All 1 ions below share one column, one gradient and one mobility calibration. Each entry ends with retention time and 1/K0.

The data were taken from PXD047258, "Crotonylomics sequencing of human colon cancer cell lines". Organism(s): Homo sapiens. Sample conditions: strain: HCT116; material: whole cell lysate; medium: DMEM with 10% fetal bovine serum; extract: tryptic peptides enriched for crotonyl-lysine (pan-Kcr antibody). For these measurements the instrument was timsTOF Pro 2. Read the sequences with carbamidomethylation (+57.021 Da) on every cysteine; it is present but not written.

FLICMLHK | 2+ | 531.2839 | 33.1 min | 0.874